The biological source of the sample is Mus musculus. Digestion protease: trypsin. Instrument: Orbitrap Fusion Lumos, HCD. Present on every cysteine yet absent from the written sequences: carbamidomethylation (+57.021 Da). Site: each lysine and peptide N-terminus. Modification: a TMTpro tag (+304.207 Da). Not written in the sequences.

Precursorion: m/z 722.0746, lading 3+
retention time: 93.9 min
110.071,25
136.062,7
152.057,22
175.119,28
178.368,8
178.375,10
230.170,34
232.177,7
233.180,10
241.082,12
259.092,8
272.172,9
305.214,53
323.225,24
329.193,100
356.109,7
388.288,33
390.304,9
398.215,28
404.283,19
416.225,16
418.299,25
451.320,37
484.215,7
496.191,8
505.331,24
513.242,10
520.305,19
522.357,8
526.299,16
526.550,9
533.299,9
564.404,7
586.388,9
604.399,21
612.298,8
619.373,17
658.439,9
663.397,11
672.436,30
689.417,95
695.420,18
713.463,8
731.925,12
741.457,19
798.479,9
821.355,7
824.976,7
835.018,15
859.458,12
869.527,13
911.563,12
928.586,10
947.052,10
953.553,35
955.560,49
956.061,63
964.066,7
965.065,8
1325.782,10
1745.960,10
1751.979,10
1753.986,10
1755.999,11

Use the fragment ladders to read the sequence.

The precursor is at m/z 722.0746, its charge is 3+, and its neutral mass is 2163.202 Da.

y-ion series, C-terminus onward, starting at 19.018 (water plus a proton):
y1 175.119: +156.101 = R
y3 329.193: +154.074 = maybe G + P; order not shown
y4 496.191: +166.998 = S(+79.97)
y? 821.355: +325.164 = a gap (residues unknown)
Interval from the last y ion to the full peptide (MH+): 1342.85 = a gap (residues unknown)

We read the b series from the N-terminus, starting from a proton (1.007):
b1 418.299: +417.292 = L/I with the terminal +304.21
b2 505.331: +87.032 = S
b3 604.399: +99.068 = V
b4 741.457: +137.058 = H
b5 798.479: +57.022 = G
b6 911.563: +113.084 = L/I

From b 911.563, y 821.355 and the neutral mass: 432.30 = K(+304.21)

Combined: LSVHGLK[gap 325.164]S[Phospho][gap 154.074]R. These steps give only the mass of each gap. Mass does not tell L from I, so L stands for either.

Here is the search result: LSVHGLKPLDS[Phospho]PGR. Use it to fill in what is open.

325.164 = PLD (calculated 325.164)
154.074 = PG (calculated 154.074)
The whole peptide comes to 2163.206 Da, against 2163.202 measured.

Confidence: 99%
Explained peaks:
- y3, 329.193
- precursor-H3PO4^3, 689.417
- cleaved tag, 305.214
- b7^2, 672.436
- y1, 175.119
- y4-H3PO4, 398.215
- imm(H), 110.071
- b1, 418.299
- b2, 505.331
- b3, 604.399
- b4, 741.457
- b10^2, 835.018
- b11-H3PO4^2, 869.527
- y11-H3PO4^2, 731.925
- b6, 911.563
- y10-H3PO4^2, 663.397
- y5-H3PO4, 513.242
- y10-H3PO4, 1325.782
- b3-H2O, 586.388
- a1, 390.304
- b5, 798.479
- a4, 713.463
- y4, 496.191
- y7, 821.355
- y13-H3PO4^2, 824.976